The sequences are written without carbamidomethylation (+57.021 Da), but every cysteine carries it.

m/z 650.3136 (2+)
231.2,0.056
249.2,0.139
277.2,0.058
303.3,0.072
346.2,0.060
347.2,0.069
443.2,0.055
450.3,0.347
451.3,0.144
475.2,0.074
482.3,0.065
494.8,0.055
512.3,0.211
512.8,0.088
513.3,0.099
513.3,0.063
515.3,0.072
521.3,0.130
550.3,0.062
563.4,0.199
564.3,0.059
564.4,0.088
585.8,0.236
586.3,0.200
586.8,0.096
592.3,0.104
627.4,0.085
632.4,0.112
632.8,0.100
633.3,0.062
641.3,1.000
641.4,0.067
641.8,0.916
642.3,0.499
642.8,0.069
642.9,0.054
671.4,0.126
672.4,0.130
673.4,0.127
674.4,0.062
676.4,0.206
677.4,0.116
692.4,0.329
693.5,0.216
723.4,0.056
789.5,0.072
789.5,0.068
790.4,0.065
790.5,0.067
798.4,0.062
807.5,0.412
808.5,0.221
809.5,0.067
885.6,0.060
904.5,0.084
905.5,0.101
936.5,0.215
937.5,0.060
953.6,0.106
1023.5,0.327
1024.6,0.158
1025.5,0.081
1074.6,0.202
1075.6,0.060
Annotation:
303.3	y2 +KR
450.3	y3 +F
563.4	y4 +I
692.4	y5 +E
807.5	y6 +D
936.5	y7 +E
1023.5	y8 +S
512.3	y8^2
585.8	y9^2 +F
277.2	b2 +EF
789.5	y6-H2O
346.2	b3-H2O
475.2	b4-H2O
249.2	a2
641.3	prec-H2O^2
451.3	y3 isotope
564.3	y4 isotope
808.5	y6 isotope
937.5	y7 isotope
1024.6	y8 isotope
Potential peptides: {"EFSEDEIFKR": 0.99}
Elemental formula: C58H86N14O20
Calculated monoisotopic mass: 1298.6143 Da
Error: -1.3 ppm
Explained intensity: 45%
From protein: Uncharacterized peptidase YFR006W (YFR006W, P43590)
Position in protein: 390-399
Organism: Saccharomyces cerevisiae
Observed mass: 1298.613 Da

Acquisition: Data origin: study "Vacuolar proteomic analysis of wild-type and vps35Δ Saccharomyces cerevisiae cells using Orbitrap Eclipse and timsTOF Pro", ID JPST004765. Sampled organism(s): Saccharomyces cerevisiae. Sample conditions: strain: BY4741; material: isolated vacuoles; genotype: vps35 deletion; time: stationary phase. The protease here was trypsin. Fragment tolerance: 0.5 m/z.